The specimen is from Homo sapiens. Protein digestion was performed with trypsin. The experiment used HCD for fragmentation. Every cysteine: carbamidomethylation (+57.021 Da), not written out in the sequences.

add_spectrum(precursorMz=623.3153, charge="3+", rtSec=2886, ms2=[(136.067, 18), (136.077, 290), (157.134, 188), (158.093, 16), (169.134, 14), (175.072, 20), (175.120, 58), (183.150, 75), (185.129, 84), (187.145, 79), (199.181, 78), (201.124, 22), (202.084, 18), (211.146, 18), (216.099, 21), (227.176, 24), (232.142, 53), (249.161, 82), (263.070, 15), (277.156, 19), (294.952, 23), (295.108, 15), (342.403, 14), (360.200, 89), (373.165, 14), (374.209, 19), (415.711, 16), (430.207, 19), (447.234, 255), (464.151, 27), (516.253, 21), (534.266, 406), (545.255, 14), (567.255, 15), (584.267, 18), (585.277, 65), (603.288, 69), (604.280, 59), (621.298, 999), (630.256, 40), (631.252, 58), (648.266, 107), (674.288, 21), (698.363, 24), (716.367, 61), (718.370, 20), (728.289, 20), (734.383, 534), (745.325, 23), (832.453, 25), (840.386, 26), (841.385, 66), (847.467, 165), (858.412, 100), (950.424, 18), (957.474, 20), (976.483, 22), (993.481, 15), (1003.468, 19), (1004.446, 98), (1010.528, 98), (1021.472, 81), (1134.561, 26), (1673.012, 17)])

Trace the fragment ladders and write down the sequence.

Neutral mass 1866.924 Da (precursor m/z 623.3153, 3+).

From a start of water plus a proton (19.018), the y ions read from the C-terminal end:
y1 175.120: +156.102 = R
y2 232.142: +57.022 = G
y3 360.200: +128.058 = Q
y4 447.234: +87.034 = S
y5 534.266: +87.032 = S
y6 621.298: +87.032 = S
y7 734.383: +113.085 = L/I
y8 847.467: +113.084 = L/I
y9 1010.528: +163.061 = Y
From: last y ion; to: whole peptide (MH+); difference: 857.40 = unidentified residues

Stepping through the b ions from the N-terminus, beginning from a proton (1.007):
b2 185.129: +184.122 = tentatively A + L/I, order unknown
b ion 648.266: +463.137 = unidentified residues
b ion 745.325: +97.059 = P
b ion 858.412: +113.087 = L/I
b ion 1021.472: +163.060 = Y
b ion 1134.561: +113.089 = L/I

These steps get as far as <gap 184.122><gap 463.137>PLYLLSSSQGR, leaving the gaps open. I and L are not distinguished.

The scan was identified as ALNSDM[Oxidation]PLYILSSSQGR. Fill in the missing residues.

184.122: AL, 184.121 by calculation
463.137: NSDM[Oxidation], 463.137 by calculation
The whole peptide comes to 1866.915 Da, against 1866.924 measured.

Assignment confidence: 0.99
Annotated peaks: y6 = 621.298, y7 = 734.383, y5 = 534.266, imm Y = 136.077, y4 = 447.234, a2 = 157.134, y8 = 847.467, b6 = 648.266, b8 = 858.412, b9-NH3 = 1004.446, y9 = 1010.528, y3 = 360.200, b2 = 185.129, int LY-CO = 249.161, b9 = 1021.472, int IL-CO = 199.181, int PL-CO = 183.150, y6-H2O = 603.288, b8-NH3 = 841.385, y7-H2O = 716.367, y1 = 175.120, y2 = 232.142, b6-H2O = 630.256, int NSDM[Oxidation] = 464.151, b10 = 1134.561, int IL = 227.176, b7 = 745.325, int LS = 201.124, y5-H2O = 516.253, int SQ = 216.099, b7-NH3 = 728.289, int SS = 175.072, b9-CH4SO = 957.474, y4-NH3 = 430.207, b9-H2O = 1003.468, int PLY = 374.209, int LY = 277.156, int PL = 211.146, b6-CH4SO = 584.267, int NS = 202.084, y1-NH3 = 158.093, a9 = 993.481, int DM[Oxidation] = 263.070